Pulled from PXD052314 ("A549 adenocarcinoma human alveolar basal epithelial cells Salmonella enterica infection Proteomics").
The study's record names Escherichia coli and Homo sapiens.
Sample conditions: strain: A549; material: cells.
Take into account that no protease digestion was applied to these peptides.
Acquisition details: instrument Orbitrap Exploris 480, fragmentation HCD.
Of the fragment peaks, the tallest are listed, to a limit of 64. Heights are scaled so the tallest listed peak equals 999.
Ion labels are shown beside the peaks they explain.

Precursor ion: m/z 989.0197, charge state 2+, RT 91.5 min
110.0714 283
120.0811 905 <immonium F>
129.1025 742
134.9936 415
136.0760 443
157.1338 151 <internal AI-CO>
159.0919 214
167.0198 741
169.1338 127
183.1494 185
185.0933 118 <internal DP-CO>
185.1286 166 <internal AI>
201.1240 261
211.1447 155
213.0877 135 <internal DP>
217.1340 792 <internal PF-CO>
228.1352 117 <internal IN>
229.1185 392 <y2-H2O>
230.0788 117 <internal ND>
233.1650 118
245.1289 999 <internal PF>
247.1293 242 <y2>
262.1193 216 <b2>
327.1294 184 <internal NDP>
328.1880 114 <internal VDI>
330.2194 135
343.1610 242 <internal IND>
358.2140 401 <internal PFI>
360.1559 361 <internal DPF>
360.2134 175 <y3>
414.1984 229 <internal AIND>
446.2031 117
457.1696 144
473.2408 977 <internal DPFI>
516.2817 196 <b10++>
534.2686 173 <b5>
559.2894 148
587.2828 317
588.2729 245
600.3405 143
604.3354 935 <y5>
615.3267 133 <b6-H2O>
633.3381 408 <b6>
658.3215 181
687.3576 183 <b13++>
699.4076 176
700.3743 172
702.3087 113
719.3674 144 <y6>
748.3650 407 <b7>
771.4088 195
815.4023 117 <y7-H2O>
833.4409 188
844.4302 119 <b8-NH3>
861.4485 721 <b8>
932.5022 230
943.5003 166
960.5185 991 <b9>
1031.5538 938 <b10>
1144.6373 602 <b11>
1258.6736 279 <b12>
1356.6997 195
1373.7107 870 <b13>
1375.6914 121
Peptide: FNSGKVDIVAINDPFIDL (prob. 99%)
Theoretical neutral mass: 1976.0255 Da
Mass error: -0.3 ppm
Intensity explained: 68%
Bonds covered: 12 of 17
Taxon: Homo sapiens
Neutral mass: 1976.025 Da
Order not shown by the fragments: F1-N2, S3-K5, P14-F15, D17-L18